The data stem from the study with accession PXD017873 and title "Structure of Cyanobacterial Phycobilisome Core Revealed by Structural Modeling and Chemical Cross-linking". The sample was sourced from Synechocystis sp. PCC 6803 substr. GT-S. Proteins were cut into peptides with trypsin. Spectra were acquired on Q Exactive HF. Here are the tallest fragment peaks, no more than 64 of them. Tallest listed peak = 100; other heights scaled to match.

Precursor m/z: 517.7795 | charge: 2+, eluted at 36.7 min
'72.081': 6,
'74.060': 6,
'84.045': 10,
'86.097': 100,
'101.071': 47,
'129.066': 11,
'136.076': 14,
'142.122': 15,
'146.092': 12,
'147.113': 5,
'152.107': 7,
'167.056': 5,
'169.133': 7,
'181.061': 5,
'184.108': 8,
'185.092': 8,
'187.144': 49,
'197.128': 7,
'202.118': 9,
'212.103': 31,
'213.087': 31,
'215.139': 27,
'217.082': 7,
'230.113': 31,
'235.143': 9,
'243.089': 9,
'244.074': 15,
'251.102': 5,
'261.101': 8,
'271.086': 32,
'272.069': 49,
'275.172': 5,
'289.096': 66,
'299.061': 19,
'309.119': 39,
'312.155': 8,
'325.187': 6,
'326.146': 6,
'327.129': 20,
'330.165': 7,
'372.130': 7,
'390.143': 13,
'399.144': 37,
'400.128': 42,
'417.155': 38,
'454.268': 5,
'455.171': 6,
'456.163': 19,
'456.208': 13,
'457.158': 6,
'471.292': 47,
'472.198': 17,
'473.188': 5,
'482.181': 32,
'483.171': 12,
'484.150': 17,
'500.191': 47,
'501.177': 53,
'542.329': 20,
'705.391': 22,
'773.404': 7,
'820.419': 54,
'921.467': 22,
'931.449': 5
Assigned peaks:
147.113 y1
471.292 y4
542.329 y5
705.391 y6
820.419 y7
921.467 y8
215.139 b2
330.165 b3
454.268 y4-NH3
197.128 b2-H2O
312.155 b3-H2O
187.144 a2
325.187 PNL internal
74.060 imm. T
86.097 imm. L/I
136.076 imm. Y
Leading candidate: LTDYAPNLK
Probability: 99%
Modified residues: none | Chemical formula: C47H75N11O15 | Intensity explained: 31% | Bonds covered: 6 of 8 | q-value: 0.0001 | Source protein: Pyridine nucleotide-disulfide oxidoreductase domain-containing protein 2 (crtO, Q55808) | Location: 447-455 | Taxon: Synechocystis sp. | Observed mass: 1033.544 Da